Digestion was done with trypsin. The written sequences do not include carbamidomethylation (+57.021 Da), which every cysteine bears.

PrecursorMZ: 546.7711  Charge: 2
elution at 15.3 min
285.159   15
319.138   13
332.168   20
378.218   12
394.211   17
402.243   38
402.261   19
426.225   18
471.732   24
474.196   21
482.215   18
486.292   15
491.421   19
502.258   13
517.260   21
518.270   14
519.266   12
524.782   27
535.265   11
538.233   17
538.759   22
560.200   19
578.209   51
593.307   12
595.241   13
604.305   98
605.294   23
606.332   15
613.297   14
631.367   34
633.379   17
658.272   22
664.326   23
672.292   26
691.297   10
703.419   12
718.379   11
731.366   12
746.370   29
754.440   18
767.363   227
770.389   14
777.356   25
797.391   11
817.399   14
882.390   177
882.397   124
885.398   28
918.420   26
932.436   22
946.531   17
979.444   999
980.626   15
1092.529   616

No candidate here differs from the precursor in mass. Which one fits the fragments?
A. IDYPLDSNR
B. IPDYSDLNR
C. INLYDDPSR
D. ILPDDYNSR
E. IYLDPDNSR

IPDYSDLNR (B).

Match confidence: 99%
Annotated peaks:
| m/z | ion |
|---|---|
| 402.243 | y3 |
| 604.305 | y5 |
| 767.363 | y6 |
| 882.397 | y7 |
| 979.444 | y8 |
| 691.297 | b6 |
| 918.420 | b8 |
| 1092.529 | precursor |
| 578.209 | internal PDYSD |